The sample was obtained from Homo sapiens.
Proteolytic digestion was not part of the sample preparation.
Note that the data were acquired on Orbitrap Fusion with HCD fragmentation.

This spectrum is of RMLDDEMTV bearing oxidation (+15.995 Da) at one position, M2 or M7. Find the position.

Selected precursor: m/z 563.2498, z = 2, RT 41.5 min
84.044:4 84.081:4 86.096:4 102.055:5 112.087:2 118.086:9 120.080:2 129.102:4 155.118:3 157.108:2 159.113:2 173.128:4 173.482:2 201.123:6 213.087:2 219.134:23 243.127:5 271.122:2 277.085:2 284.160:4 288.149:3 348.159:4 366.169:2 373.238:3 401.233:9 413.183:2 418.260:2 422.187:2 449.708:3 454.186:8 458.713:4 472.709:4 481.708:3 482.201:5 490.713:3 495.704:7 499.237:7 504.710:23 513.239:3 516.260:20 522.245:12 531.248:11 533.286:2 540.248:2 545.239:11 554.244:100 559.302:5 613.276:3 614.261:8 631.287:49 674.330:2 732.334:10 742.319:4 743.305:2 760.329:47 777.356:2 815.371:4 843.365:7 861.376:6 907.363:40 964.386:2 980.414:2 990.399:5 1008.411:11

The site is M7, that is, RMLDDEM[Oxidation]TV. M7 accounts for b4 at 516.260, b5 at 631.287 and b6 at 760.329, which M2 cannot do.

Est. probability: 99%
Explained peaks: imm E-H2O at 84.044; imm L/I at 86.096; imm E at 102.055; imm R-NH3 at 112.087; y1 at 118.086; y2-H2O at 201.123; y2 at 219.134; b2-NH3 at 271.122; internal-EM[Oxidation] at 277.085; b2 at 288.149; y3-H2O at 348.159; y3 at 366.169; a3 at 373.238; b3 at 401.233; b7^2+ at 454.186; b8-H2O^2+ at 495.704; b4-NH3 at 499.237; b8^2+ at 504.710; b4 at 516.260; precursor-CH4SO^2+ at 531.248; precursor-H2O^2+ at 554.244; b5-H2O at 613.276; b5-NH3 at 614.261; b5 at 631.287; a6 at 732.334; b6-H2O at 742.319; b6-NH3 at 743.305; b6 at 760.329; b7-CH4SO at 843.365; b7 at 907.363; a8 at 980.414; b8-H2O at 990.399; b8 at 1008.411